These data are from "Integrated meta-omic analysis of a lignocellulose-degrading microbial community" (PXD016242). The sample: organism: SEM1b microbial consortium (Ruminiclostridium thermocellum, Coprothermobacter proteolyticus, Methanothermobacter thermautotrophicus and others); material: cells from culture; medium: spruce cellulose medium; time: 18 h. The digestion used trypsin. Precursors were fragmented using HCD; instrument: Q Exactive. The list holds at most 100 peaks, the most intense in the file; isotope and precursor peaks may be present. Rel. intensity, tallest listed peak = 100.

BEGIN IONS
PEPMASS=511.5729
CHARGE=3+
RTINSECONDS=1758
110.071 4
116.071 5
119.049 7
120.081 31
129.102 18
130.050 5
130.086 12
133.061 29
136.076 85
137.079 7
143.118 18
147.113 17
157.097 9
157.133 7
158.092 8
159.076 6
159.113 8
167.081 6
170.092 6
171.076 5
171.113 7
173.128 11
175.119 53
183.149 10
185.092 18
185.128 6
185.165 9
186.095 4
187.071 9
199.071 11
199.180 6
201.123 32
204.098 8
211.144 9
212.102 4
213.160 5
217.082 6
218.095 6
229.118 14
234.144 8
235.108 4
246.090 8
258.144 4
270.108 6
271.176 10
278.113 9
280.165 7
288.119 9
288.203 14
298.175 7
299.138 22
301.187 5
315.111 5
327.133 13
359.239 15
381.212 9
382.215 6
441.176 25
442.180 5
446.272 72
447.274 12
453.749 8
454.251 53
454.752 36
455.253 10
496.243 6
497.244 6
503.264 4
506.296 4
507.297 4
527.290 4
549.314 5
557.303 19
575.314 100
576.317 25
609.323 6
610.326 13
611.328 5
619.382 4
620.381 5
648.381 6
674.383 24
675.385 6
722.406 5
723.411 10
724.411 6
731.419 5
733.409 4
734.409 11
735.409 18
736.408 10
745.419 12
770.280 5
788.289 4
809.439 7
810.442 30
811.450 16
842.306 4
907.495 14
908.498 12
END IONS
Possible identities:
* YYNMSEAVESALR	near certain
PTMs: none | Elemental formula: C66H101N17O23S | Calculated monoisotopic mass: 1531.6977 Da | Explained intensity: 52% | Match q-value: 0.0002 | Species: Coprothermobacter proteolyticus
Explained peaks:
136.076 → immonium Y
137.079 → immonium Y iso1
143.118 → internal-AV-CO
157.133 → internal-AL-CO
158.092 → y1-NH3
159.076 → internal-SA
171.113 → internal-AV
175.119 → y1
185.128 → internal-AL
199.071 → internal-SE-H2O
201.123 → internal-VE-CO
217.082 → internal-SE
218.095 → internal-NM-CO
229.118 → internal-VE
246.090 → internal-NM
270.108 → internal-SEA-H2O
271.176 → y2-NH3
278.113 → internal-YN
288.119 → internal-SEA
288.203 → y2
299.138 → a2
327.133 → b2
359.239 → y3
441.176 → b3
442.180 → b3 iso1
446.272 → y4
447.274 → y4 iso1
557.303 → y5-H2O
575.314 → y5
576.317 → y5 iso1
674.383 → y6
675.385 → y6 iso1
745.419 → y7
770.280 → b6-H2O
788.289 → b6
842.306 → b7-NH3